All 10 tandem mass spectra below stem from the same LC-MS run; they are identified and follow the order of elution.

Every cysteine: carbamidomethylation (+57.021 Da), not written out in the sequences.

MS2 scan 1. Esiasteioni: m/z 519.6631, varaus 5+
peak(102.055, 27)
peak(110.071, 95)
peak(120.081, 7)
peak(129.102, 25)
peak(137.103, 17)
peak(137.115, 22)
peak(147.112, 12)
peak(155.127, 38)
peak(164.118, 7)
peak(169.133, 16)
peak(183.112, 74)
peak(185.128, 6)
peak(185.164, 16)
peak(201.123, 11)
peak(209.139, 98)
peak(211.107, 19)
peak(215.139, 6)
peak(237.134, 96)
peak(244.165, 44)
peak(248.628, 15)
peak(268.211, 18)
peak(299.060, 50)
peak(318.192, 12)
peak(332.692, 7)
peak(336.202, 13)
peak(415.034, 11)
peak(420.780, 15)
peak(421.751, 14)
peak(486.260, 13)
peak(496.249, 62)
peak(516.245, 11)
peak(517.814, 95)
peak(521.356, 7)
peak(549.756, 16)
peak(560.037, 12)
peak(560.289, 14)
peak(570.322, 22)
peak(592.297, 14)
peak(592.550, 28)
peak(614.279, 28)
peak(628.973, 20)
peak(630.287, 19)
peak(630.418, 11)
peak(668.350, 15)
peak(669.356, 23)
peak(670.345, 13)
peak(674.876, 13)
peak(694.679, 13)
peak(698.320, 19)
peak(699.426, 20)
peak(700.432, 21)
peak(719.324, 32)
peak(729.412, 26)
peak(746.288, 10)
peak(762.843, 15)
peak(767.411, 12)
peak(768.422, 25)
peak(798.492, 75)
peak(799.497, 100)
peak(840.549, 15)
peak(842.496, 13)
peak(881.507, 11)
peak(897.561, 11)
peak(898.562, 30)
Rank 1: EVERPVANRECDPAELEEKVPK, probable, 90%
Taxon: Homo sapiens
Fragment annotation:
y1+ 147.112
y2+ 244.165
y6+ 729.412
y7+ 842.496
y7++ 421.751
y10++ 570.322
y16+++ 628.973
y1-H2O+ 129.102
b2-H2O+ 211.107
b4-H2O+ 496.249
b4-H2O++ 248.628
b12-H2O++ 719.324
a1+ 102.055
a2+ 201.123

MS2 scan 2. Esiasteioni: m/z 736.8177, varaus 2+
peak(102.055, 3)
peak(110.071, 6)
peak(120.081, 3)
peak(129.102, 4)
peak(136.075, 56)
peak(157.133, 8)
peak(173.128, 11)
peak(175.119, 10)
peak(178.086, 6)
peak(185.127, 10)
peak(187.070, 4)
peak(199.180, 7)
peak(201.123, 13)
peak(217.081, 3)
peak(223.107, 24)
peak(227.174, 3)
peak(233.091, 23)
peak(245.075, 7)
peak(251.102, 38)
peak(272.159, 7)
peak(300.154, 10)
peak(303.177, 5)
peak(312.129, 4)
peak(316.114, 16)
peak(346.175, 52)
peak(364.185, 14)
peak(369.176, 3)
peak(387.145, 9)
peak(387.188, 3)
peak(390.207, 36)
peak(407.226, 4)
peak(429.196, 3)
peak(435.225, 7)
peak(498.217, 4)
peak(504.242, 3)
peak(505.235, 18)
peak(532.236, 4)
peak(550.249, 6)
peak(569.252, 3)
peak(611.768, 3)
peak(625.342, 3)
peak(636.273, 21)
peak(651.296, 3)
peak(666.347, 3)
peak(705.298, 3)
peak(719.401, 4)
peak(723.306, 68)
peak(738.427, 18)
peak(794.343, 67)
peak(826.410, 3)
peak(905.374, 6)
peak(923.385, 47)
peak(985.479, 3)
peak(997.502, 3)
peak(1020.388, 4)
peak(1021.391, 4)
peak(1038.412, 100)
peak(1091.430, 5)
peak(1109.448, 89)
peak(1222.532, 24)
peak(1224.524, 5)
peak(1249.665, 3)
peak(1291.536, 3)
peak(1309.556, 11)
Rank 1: YSLADEASMDSGAR, secure, 99%
Taxon: Homo sapiens
Fragment annotation:
y1+ 175.119
y3+ 303.177
y4+ 390.207
y5+ 505.235
y6+ 636.273
y7+ 723.306
y8+ 794.343
y9+ 923.385
y10+ 1038.412
y11+ 1109.448
y12+ 1222.532
y12++ 611.768
y13+ 1309.556
b2+ 251.102
b3+ 364.185
b4+ 435.225
b5+ 550.249
y7-H2O+ 705.298
y9-H2O+ 905.374
y10-NH3+ 1021.391
y11-H2O+ 1091.430
b2-H2O+ 233.091
b3-H2O+ 346.175
b5-H2O+ 532.236
a2+ 223.107
a4+ 407.226
internal LA-CO 157.133
internal SL-CO 173.128
internal LA 185.127
internal AD 187.070
internal SL 201.123
internal DE-CO 217.081
internal DE 245.075
internal SLA 272.159
internal LAD 300.154
internal ADE 316.114
internal SLAD 387.188
internal LADE 429.196
imm. E 102.055
imm. Y 136.075

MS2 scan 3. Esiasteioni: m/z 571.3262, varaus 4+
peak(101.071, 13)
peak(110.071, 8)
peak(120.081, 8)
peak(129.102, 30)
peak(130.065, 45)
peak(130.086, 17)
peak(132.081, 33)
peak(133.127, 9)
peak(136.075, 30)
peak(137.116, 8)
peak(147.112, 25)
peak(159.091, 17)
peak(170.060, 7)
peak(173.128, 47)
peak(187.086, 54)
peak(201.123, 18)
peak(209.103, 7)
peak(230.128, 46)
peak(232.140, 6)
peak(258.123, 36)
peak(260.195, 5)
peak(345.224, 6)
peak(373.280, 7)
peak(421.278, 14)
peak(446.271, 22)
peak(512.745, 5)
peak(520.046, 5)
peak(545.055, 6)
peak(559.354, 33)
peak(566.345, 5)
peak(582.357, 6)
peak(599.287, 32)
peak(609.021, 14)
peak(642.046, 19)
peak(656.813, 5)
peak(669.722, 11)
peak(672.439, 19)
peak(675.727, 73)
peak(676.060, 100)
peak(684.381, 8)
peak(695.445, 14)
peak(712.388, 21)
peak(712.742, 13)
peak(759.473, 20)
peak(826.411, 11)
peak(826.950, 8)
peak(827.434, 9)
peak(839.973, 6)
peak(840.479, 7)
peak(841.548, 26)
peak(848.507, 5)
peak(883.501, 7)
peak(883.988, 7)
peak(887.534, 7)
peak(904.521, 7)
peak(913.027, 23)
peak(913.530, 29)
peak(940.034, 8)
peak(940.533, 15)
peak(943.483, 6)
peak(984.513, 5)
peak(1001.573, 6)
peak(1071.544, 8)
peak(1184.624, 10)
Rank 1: AWTVEQLRSEQLPKKDIIK, secure, 99%
Taxon: Homo sapiens
Fragment annotation:
y1+ 147.112
y2+ 260.195
y3+ 373.280
y7+ 841.548
y7++ 421.278
y14++ 848.507
y15++ 913.027
y15+++ 609.021
y16+++ 642.046
y17+++ 675.727
b2+ 258.123
y1-H2O+ 129.102
y1-NH3+ 130.086
y15-NH3++ 904.521
a2+ 230.128
internal PKKDI 582.357
internal PKKDII 695.445
imm. Q 101.071
imm. W 159.091
y17+++ isotope 676.060
y15++ isotope 913.530
Likely co-fragmented peptide: AREAGNINQSLLTLGR/3 at m/z 571.65, with y2+ 232.140, y3+ 345.224, y4+ 446.271, y5+ 559.354, b6+ 599.287, y6+ 672.439, y7+ 759.473, b8+ 826.411, y8+ 887.534, y9+ 1001.573

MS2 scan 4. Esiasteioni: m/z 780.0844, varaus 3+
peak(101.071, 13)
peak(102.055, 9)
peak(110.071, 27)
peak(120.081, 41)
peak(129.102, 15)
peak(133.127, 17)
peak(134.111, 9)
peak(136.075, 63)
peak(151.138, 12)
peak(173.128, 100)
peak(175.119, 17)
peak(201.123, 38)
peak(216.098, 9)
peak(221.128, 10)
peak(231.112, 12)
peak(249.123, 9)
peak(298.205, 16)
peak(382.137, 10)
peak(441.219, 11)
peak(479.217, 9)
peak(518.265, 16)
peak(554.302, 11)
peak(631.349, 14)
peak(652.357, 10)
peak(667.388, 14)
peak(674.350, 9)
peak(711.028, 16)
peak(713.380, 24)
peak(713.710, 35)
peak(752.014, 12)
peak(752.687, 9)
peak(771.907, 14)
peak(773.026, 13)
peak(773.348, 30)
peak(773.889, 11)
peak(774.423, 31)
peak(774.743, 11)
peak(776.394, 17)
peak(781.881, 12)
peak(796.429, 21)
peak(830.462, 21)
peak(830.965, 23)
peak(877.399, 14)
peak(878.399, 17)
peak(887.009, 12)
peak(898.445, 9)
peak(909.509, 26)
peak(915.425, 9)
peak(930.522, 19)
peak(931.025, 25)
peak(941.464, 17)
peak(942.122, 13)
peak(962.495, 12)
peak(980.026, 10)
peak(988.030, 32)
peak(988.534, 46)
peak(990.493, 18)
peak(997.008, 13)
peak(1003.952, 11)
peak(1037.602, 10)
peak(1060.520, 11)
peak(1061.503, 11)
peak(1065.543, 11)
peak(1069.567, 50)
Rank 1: SLYDSLIKDHEKLELLHER, secure, 99%
Taxon: Homo sapiens
Fragment annotation:
y1+ 175.119
y3+ 441.219
y4+ 554.302
y5+ 667.388
y6+ 796.429
y7+ 909.509
y8+ 1037.602
y10++ 652.357
y13++ 830.462
y14++ 887.009
y15++ 930.522
y16++ 988.030
y17++ 1069.567
y17+++ 713.380
b2+ 201.123
b4+ 479.217
b9++ 518.265
b13++ 771.907
a2+ 173.128
precursor-NH3+++ 774.423
internal DHE 382.137
imm. E 102.055
imm. H 110.071
imm. Y 136.075
y17+++ isotope 713.710
y13++ isotope 830.965
y15++ isotope 931.025
y16++ isotope 988.534

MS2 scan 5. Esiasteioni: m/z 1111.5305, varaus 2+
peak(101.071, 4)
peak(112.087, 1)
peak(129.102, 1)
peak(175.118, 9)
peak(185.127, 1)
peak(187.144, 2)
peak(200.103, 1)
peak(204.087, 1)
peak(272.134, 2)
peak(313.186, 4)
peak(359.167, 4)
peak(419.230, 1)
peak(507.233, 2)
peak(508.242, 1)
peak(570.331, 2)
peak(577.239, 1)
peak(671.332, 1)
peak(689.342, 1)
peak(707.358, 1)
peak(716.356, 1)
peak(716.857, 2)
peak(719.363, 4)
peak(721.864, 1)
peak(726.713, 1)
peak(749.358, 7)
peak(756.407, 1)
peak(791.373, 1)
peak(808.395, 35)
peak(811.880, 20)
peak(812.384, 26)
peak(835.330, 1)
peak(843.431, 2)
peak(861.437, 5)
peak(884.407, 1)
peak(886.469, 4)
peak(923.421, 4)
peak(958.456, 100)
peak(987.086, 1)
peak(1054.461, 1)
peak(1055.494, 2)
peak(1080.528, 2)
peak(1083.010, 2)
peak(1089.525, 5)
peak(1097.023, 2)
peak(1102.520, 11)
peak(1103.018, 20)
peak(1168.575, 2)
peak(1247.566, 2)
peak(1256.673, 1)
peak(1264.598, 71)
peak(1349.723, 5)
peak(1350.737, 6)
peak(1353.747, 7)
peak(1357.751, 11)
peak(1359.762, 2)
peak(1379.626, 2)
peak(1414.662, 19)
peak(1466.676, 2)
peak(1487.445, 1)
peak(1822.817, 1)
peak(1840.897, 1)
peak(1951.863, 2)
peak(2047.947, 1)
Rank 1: IAQATDRSDPLMDTLSSMNR, secure, 99%
Taxon: Homo sapiens
Fragment annotation:
y1+ 175.118
y4+ 507.233
y7+ 808.395
y8+ 923.421
y9+ 1054.461
y11+ 1264.598
y12+ 1379.626
y14++ 811.880
b2+ 185.127
b3+ 313.186
b7+ 756.407
b8+ 843.431
b9+ 958.456
b13+ 1414.662
b19+ 2047.947
y2-NH3+ 272.134
y5-NH3+ 577.239
y6-H2O+ 689.342
y7-NH3+ 791.373
y11-NH3+ 1247.566
b14-H2O++ 749.358
precursor-H2O++ 1102.520
precursor-NH3++ 1103.018
internal AQ 200.103
internal DRS 359.167
imm. Q 101.071
imm. R-NH3 112.087
y14++ isotope 812.384

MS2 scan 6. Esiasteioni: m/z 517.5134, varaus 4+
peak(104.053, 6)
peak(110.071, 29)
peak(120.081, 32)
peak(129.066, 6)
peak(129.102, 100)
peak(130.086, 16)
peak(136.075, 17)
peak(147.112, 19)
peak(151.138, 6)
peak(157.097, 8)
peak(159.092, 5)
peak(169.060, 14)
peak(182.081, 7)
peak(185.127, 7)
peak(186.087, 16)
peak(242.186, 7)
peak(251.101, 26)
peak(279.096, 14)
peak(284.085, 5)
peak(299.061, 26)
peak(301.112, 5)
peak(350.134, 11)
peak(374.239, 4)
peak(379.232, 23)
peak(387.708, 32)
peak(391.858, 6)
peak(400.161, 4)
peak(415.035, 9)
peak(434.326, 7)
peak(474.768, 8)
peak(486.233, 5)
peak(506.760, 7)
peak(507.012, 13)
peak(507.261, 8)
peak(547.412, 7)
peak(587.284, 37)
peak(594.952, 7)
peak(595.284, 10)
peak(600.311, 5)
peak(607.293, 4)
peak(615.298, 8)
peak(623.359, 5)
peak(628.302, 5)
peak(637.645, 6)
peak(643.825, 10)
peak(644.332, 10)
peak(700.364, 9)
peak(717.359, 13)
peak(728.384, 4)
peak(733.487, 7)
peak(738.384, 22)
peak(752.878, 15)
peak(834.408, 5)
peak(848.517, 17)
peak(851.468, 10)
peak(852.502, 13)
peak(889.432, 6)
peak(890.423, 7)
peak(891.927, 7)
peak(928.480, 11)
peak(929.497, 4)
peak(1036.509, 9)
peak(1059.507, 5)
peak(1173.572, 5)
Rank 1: [Carbamyl]-LKDYAFIHFDERDGAVK, secure, 99%
Taxon: Homo sapiens
Fragment annotation:
y1+ 147.112
y4+ 374.239
y7++ 387.708
y8+ 889.432
y9+ 1036.509
y10+ 1173.572
y10++ 587.284
y10+++ 391.858
y11++ 643.825
y12++ 717.359
y13++ 752.878
y14++ 834.408
y15++ 891.927
y15+++ 594.952
y16+++ 637.645
b1+ 157.097
y1-NH3+ 130.086
b8-H2O++ 507.261
a1+ 129.102
internal GA 129.066
internal DY-CO 251.101
internal DY 279.096
internal DYA 350.134
internal HFD 400.161
imm. H 110.071
imm. F 120.081
imm. Y 136.075
y15+++ isotope 595.284
y11++ isotope 644.332

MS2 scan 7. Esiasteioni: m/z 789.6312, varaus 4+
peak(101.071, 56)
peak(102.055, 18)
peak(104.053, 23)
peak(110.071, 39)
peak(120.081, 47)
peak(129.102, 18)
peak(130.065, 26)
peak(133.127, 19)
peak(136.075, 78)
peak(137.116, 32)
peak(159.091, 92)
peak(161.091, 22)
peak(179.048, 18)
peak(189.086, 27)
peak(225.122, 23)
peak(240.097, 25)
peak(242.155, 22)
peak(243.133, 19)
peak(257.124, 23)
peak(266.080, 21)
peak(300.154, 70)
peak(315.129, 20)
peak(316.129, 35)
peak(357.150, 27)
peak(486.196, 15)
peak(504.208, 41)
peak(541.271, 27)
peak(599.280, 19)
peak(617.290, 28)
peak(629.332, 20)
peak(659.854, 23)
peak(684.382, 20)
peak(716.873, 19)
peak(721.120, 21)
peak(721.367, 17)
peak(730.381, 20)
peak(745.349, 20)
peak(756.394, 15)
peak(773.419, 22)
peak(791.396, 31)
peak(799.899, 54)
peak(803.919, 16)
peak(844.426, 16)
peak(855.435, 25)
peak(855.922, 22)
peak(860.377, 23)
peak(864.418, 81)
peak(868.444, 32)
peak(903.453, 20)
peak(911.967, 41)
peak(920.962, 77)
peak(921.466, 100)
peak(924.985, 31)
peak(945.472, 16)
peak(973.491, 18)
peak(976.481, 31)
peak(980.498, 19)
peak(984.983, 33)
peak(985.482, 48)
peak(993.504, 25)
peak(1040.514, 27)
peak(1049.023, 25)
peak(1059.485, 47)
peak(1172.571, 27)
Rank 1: TSWELQDAQQQLESLQQEACKLHQEK, probable, 90%
Taxon: Homo sapiens
Fragment annotation:
y4+ 541.271
y13++ 799.899
y14++ 864.418
y15++ 920.962
y16++ 984.983
y17++ 1049.023
b2+ 189.086
b4+ 504.208
b5+ 617.290
b6+ 745.349
b7+ 860.377
y1-H2O+ 129.102
y15-H2O++ 911.967
y16-NH3++ 976.481
y17-NH3++ 1040.514
b3-H2O+ 357.150
b4-H2O+ 486.196
b5-H2O+ 599.280
a2+ 161.091
internal EL-H2O 225.122
internal EL 243.133
internal QQ 257.124
internal QDA 315.129
internal WE 316.129
imm. Q 101.071
imm. E 102.055
imm. H 110.071
imm. W 159.091
y15++ isotope 921.466
y16++ isotope 985.482

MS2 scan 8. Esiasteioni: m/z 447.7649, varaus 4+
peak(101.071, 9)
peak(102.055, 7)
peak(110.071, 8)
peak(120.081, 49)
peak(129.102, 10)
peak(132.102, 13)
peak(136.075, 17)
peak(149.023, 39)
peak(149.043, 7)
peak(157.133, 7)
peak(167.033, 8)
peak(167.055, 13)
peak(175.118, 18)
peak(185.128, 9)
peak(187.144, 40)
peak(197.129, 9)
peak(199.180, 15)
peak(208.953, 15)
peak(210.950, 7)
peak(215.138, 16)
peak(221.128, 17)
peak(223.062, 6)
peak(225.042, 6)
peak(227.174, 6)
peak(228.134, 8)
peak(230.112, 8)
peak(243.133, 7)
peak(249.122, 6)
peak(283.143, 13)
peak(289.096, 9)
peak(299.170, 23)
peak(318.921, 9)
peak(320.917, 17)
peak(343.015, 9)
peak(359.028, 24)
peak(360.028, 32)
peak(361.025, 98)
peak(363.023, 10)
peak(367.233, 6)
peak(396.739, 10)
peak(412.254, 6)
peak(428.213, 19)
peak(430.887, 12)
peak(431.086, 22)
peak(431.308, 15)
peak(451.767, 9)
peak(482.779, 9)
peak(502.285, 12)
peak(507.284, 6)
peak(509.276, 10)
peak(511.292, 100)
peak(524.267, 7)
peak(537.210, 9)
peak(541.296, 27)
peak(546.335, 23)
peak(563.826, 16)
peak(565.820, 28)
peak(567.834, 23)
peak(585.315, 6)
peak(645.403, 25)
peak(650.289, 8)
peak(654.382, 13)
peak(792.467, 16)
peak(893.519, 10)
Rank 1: INALELLGATFVDKKR, secure, 99%
Taxon: Homo sapiens
Fragment annotation:
y1+ 175.118
y3+ 431.308
y4+ 546.335
y5+ 645.403
y6+ 792.467
y6++ 396.739
y7+ 893.519
y8++ 482.779
y9++ 511.292
y10++ 567.834
b2+ 228.134
b3+ 299.170
b4+ 412.254
b5+ 541.296
b6+ 654.382
y9-H2O++ 502.285
b5-NH3+ 524.267
internal GAT 230.112
internal NALE 428.213
imm. E 102.055
imm. F 120.081

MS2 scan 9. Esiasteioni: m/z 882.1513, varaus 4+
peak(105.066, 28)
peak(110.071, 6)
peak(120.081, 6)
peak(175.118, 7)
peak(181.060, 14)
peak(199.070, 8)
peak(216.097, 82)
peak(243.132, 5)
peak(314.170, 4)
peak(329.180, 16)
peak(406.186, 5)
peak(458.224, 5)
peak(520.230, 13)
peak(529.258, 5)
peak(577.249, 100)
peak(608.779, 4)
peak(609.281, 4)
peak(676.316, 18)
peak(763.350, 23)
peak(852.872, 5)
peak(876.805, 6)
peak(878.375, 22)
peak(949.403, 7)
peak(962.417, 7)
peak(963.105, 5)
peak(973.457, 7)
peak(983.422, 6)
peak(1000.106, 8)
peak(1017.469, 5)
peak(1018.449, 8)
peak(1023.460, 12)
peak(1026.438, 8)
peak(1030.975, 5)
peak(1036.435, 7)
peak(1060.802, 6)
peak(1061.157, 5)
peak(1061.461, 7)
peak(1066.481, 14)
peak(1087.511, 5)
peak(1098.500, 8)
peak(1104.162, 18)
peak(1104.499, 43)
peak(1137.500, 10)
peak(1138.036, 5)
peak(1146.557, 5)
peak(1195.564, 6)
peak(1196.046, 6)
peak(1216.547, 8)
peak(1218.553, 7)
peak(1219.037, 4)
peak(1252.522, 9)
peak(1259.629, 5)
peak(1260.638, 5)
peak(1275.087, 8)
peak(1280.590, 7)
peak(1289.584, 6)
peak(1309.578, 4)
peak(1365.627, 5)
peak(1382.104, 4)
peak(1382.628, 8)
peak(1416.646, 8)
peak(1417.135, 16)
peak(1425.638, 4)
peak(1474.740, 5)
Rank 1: SQLEAIFLRDWDSPYSHDLDTSADSVGNACR, secure, 99%
Taxon: Homo sapiens
Fragment annotation:
y1+ 175.118
y3+ 406.186
y4+ 520.230
y5+ 577.249
y6+ 676.316
y7+ 763.350
y8+ 878.375
y9+ 949.403
y10+ 1036.435
y11+ 1137.500
y12+ 1252.522
y16++ 852.872
y19++ 1026.438
y27+++ 1023.460
y28+++ 1066.481
y29+++ 1104.162
b2+ 216.097
b3+ 329.180
b4+ 458.224
b5+ 529.258
b12+ 1474.740
b24++ 1382.104
b25++ 1425.638
y10-H2O+ 1018.449
b2-NH3+ 199.070
b22-NH3++ 1280.590
b25-H2O++ 1416.646
b25-NH3++ 1417.135
internal LE 243.132
internal LEA 314.170
imm. H 110.071
imm. F 120.081
y29+++ isotope 1104.499

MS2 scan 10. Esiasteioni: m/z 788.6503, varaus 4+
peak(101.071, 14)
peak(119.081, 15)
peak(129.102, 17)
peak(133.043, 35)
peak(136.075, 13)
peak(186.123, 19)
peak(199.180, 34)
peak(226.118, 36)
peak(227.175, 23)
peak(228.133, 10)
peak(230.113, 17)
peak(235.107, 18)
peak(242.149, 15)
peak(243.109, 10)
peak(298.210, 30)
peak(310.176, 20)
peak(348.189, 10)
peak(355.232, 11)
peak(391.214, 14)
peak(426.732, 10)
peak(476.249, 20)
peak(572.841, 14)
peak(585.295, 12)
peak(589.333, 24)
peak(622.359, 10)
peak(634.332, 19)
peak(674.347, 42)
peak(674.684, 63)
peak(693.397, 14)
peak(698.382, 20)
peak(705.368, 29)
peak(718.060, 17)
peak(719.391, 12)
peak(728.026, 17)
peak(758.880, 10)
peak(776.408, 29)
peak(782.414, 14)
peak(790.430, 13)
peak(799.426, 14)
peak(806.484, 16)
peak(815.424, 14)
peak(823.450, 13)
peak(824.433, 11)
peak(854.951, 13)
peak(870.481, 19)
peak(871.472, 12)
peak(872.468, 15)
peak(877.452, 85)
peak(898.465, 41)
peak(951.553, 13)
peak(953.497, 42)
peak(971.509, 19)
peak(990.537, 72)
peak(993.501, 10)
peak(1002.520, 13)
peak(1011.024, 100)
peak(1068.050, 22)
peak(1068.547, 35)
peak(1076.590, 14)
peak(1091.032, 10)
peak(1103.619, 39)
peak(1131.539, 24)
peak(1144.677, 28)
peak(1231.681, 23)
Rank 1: DKGGINLTATCPQSELDAETVKSILAEYK, probable, 90%
Taxon: Homo sapiens
Fragment annotation:
y2+ 310.176
y7+ 823.450
y8+ 951.553
y14++ 790.430
y15++ 854.951
y16++ 898.465
y18++ 1011.024
y18+++ 674.347
y19++ 1091.032
b6+ 585.295
b7+ 698.382
b8+ 799.426
b10+ 971.509
b11+ 1131.539
y1-H2O+ 129.102
y6-NH3+ 719.391
y18-NH3++ 1002.520
b2-H2O+ 226.118
b8-H2O++ 391.214
b9-H2O++ 426.732
b10-H2O+ 953.497
internal GGI 228.133
internal ILA 298.210
imm. Q 101.071
imm. C(cam) 133.043
imm. Y 136.075
y18+++ isotope 674.684

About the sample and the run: The biological material was derived from Homo sapiens. Sample conditions: extract: whole proteome; method: triplex SILAC (light/medium/heavy), basic reversed-phase fractionation, Q Exactive; silac mix: light lenalidomide 1 uM, medium lenalidomide 10 uM, heavy DMSO; fraction: 11. Cleaved with trypsin. Fragmentation method: HCD.